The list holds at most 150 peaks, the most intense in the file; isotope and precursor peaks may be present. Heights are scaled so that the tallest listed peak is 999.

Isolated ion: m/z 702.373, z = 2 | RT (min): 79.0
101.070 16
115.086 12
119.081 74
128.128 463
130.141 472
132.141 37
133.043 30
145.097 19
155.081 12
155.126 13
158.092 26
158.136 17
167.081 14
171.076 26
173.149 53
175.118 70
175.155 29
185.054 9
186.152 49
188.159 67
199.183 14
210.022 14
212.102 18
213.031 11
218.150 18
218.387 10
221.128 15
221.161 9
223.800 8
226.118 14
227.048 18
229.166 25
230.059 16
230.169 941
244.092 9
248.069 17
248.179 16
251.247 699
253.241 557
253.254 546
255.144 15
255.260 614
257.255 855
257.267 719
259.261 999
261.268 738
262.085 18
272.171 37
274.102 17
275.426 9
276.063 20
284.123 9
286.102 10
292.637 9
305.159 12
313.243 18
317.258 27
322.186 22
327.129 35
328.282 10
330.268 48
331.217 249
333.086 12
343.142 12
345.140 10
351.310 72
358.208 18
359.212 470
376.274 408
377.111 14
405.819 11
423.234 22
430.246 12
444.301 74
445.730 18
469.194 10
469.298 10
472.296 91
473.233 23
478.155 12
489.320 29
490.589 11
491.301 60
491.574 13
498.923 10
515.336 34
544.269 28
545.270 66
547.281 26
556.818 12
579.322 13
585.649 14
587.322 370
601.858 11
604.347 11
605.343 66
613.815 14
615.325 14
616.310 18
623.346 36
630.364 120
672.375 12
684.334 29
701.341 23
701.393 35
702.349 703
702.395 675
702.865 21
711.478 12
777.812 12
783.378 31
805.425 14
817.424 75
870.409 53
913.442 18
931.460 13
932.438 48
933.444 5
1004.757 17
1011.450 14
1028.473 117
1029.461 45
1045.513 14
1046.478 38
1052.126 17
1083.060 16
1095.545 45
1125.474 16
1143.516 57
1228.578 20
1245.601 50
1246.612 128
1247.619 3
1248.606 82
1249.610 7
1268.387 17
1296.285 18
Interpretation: (tmt)-EIDDPNDK(tmt) (95%)
Molecular formula: C54[13C]8H100N12[15N]2O22 | Calculated mass: 1402.7346 Da | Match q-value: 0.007 | Taxon: Mytilus galloprovincialis
Explained peaks: 230.169 intact tag; 130.141 tag reporter; 359.212 b1; 128.128 tag reporter; 376.274 y1; 587.322 b3; 331.217 a1; 1028.473 b7; 472.296 b2; 817.424 y5; 444.301 a2; 605.343 y3; 491.301 y2; 684.334 b4-H2O; 913.442 b6; 1011.450 b7-NH3

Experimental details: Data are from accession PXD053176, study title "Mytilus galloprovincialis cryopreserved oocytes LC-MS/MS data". Organism: Mytilus galloprovincialis. The proteins had been digested by trypsin. Measurements were performed with LTQ Orbitrap Elite as the instrument.